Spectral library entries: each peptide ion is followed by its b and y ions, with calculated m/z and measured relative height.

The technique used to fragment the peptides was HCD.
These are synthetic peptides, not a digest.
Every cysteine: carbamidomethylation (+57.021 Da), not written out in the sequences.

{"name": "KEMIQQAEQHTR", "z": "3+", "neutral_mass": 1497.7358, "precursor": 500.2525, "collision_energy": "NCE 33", "x": [175.12, 207.12, 258.14, 271.15, 276.17, 315.67, 335.67, 371.19, 379.70, 389.19, 413.23, 415.22, 435.21, 499.24, 502.27, 541.28, 555.79, 621.31, 630.33, 670.33, 685.83, 741.36, 758.39, 829.42, 869.42, 958.47, 997.48, 1086.52, 1110.57], "h": [24, 7, 11, 4, 37, 14, 5, 21, 7, 21, 55, 3, 2, 15, 43, 79, 19, 19, 30, 87, 21, 100, 17, 8, 51, 6, 29, 2, 6], "label": ["y1", "y3++", "b2", "y4++", "y2", "b5++", "y5++", "y6++", "b6++", "b3", "y3", "b7++", "y7++", "y8++", "b4", "y4", "y9++", "y10++", "b5", "y5", "y11++", "y6", "b6", "b7", "y7", "b8", "y8", "b9", "y9"]}

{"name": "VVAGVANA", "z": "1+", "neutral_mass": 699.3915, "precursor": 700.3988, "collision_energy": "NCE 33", "x": [199.14, 204.10, 270.18, 275.14, 327.20, 426.27, 431.22, 497.31, 502.26], "h": [17, 10, 9, 12, 100, 22, 6, 7, 7], "label": ["b2", "y2", "b3", "y3", "b4", "b5", "y5", "b6", "y6"]}

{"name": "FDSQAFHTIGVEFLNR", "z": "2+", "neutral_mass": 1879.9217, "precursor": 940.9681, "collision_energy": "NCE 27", "x": [175.12, 263.10, 289.16, 350.13, 402.25, 478.19, 549.23, 549.31, 593.32, 666.86, 678.36, 696.30, 702.38, 740.35, 766.40, 777.43, 809.92, 833.36, 834.45, 867.43, 934.41, 947.53, 1047.49, 1048.58, 1104.51, 1185.64, 1203.58, 1332.71, 1403.74, 1479.69, 1592.77, 1706.82], "h": [10, 9, 9, 4, 6, 10, 28, 22, 19, 10, 23, 16, 14, 1, 9, 10, 100, 39, 85, 7, 30, 58, 25, 80, 7, 83, 10, 43, 14, 4, 3, 4], "label": ["y1", "b2", "y2", "b3", "y3", "b4", "b5", "y4", "y10++", "y11++", "y5", "b6", "y12++", "b13++", "y13++", "y6", "y14++", "b7", "y7", "y15++", "b8", "y8", "b9", "y9", "b10", "y10", "b11", "y11", "y12", "b13", "b14", "b15"]}

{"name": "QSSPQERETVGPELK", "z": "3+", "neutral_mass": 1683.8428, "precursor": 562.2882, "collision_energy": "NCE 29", "x": [147.11, 216.10, 243.65, 260.20, 272.16, 303.13, 321.69, 400.18, 486.29, 514.79, 543.31, 579.31, 642.38, 643.34, 691.87, 735.38, 743.43, 769.88, 778.90, 872.47], "h": [21, 9, 2, 36, 2, 2, 1, 2, 8, 10, 35, 23, 15, 31, 100, 64, 6, 4, 34, 3], "label": ["y1", "b2", "y4++", "y2", "y5++", "b3", "y6++", "b4", "y4", "y9++", "y5", "y10++", "y6", "y11++", "y12++", "y13++", "y7", "b14++", "y14++", "y8"]}